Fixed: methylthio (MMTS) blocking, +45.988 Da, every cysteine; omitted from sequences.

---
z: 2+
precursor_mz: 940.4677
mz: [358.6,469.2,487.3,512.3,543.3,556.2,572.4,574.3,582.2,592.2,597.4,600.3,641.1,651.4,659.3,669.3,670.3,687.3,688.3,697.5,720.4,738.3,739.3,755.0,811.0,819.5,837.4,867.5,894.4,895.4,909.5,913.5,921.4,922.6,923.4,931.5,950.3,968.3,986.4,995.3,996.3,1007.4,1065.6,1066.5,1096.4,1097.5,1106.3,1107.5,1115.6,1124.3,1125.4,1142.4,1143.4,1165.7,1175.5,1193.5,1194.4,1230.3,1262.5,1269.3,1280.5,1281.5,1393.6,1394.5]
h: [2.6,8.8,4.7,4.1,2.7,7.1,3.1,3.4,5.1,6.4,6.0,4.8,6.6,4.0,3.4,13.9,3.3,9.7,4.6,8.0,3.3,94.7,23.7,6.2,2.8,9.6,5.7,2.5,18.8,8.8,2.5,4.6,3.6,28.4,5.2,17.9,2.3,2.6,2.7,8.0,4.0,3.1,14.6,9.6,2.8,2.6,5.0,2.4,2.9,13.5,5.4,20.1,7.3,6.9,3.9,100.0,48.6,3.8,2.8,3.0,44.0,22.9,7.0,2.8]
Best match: EIEDLSPTTGVPEEHVK (confidence 0.99)
Chemical formula: C81H130N20O31
Calculated mass: 1878.9211 Da
Mass error: -0.1 ppm
Bonds covered: 10 of 16
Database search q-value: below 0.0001
Measured neutral mass: 1878.921 Da
Fragment annotation: 582.2 -> b(5)-H2O; 641.1 -> y(5); 659.3 -> a(6); 669.3 -> b(6)-H2O; 670.3 -> b(6)-H2O iso1; 687.3 -> b(6); 688.3 -> b(6) iso1; 738.3 -> y(6); 739.3 -> y(6) iso1; 819.5 -> y(15)++; 837.4 -> y(7); 894.4 -> y(8); 895.4 -> y(8) iso1; 931.5 -> precursor-H2O++; 968.3 -> b(9)-H2O; 986.4 -> b(9); 995.3 -> y(9); 996.3 -> y(9) iso1; 1096.4 -> y(10); 1124.3 -> b(11)-H2O; 1125.4 -> b(11)-H2O iso1; 1142.4 -> b(11); 1143.4 -> b(11) iso1; 1175.5 -> y(11)-H2O; 1193.5 -> y(11); 1194.4 -> y(11) iso1; 1262.5 -> y(12)-H2O; 1280.5 -> y(12); 1281.5 -> y(12) iso1; 1393.6 -> y(13); 1394.5 -> y(13) iso1

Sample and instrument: The sample derives from Bemisia tabaci. Recorded for this sample: material: whole adult insects; medium: cotton seedlings. Protein cleavage by trypsin. Instrument for these spectra: LTQ Orbitrap Velos. MS2 resolution: low (0.5 m/z tolerance).